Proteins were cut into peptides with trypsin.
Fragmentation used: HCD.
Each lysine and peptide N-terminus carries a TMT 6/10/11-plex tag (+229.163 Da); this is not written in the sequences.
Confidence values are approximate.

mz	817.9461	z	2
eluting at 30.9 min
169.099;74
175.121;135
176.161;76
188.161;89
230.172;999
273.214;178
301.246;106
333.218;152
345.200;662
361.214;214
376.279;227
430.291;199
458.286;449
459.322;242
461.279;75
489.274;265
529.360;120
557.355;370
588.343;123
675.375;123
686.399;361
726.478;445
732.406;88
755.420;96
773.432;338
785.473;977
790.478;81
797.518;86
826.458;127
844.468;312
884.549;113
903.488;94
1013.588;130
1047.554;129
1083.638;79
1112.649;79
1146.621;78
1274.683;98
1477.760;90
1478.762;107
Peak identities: 175.121: y1 +R, 732.406: y7, 1047.554: y10 +SVE, 1146.621: y11 +V, 1274.683: y12 +Q, 361.214: b1 +M, 489.274: b2 +Q, 588.343: b3 +V, 675.375: b4 +S, 903.488: b6 +VE, 333.218: a1, 461.279: a2, 230.172: cleaved tag
Proposed sequence: MQVSVETTQGLGR
Reliability: 99%
PTMs: only the fixed ones | Theoretical neutral mass: 1633.8660 Da | Explained intensity: 29% | Bonds covered: 6 of 12 | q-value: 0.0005 | Precursor neutral mass: 1633.878 Da | Order not shown by the fragments: V5-E6, T7-G12